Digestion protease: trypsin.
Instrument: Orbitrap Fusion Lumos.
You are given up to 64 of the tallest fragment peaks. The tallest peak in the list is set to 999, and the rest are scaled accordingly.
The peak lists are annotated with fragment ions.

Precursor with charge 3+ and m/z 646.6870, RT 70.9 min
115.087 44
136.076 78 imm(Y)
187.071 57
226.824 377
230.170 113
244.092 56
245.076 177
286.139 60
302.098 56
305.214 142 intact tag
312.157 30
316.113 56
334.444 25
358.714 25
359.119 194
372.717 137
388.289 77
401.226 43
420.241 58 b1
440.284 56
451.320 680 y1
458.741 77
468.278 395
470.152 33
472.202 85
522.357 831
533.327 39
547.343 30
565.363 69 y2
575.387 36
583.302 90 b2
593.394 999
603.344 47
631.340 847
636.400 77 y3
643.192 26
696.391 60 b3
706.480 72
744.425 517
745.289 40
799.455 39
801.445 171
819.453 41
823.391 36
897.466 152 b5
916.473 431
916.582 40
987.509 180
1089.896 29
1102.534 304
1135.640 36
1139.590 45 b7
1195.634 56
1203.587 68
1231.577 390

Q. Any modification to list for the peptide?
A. Yes, it has a TMTpro tag on the N-terminus, deamidation on N1 and a TMTpro tag on K11.

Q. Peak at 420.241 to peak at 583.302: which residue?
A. The two peaks differ by 163.061; this matches tyrosine (Y), residue mass 163.063.

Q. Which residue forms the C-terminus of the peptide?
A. Lysine [K].

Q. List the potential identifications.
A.
* (tmtpro)-N(deam)YLSNLEYANK(tmtpro), secure

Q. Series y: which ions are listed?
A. y1, y2 and y3.

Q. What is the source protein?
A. Putative inactivated Zn-dependent peptidase, PMBA ortholog (pmbA, Q6MPA0), residues 310 to 320.